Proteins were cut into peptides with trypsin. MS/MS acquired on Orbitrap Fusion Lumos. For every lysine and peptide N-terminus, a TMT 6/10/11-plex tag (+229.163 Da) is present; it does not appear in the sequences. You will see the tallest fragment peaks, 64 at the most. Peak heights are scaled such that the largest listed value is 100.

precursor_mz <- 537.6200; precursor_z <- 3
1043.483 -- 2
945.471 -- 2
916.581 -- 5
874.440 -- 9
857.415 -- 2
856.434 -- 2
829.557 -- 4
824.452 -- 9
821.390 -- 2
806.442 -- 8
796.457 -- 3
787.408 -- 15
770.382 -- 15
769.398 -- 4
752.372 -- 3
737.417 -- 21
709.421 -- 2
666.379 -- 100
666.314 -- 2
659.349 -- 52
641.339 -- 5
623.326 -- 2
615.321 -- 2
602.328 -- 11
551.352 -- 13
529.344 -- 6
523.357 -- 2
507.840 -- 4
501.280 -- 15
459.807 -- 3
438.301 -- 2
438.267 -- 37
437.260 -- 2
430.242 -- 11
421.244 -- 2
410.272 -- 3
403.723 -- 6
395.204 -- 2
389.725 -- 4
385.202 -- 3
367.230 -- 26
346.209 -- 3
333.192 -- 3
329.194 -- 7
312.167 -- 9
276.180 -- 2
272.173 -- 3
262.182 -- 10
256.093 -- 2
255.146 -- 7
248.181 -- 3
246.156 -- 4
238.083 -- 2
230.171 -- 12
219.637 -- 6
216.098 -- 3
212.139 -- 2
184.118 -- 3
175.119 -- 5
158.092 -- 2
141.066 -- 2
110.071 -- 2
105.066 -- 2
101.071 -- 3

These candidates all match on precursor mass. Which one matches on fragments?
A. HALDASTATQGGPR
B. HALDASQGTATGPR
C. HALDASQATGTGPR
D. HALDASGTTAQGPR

B (HALDASQGTATGPR).

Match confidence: secure
Peaks accounted for:
| m/z | ion |
|---|---|
| 101.07 | imm(Q) |
| 110.07 | imm(H) |
| 158.09 | y1-NH3 |
| 175.12 | y1 |
| 184.12 | b1²⁺ |
| 216.10 | int SQ |
| 219.64 | b2²⁺ |
| 230.17 | whole tag |
| 255.15 | y2-NH3 |
| 272.17 | y2 |
| 276.18 | b3²⁺ |
| 312.17 | y3-NH3 |
| 329.19 | y3 |
| 367.23 | b1 |
| 385.20 | y8-H2O²⁺ |
| 403.72 | b6-H2O²⁺ |
| 410.27 | a2 |
| 430.24 | y4 |
| 438.27 | b2 |
| 501.28 | y5 |
| 523.36 | a3 |
| 551.35 | b3 |
| 602.33 | y6 |
| 641.34 | y7-H2O |
| 659.35 | y7 |
| 666.38 | b4 |
| 709.42 | a5 |
| 737.42 | b5 |
| 769.40 | y8-H2O |
| 770.38 | y8-NH3 |
| 787.41 | y8 |
| 796.46 | a6 |
| 806.44 | b6-H2O |
| 824.45 | b6 |
| 856.43 | y9-H2O |
| 857.42 | y9-NH3 |
| 874.44 | y9 |
| 945.47 | y10 |
| 1043.48 | y11-NH3 |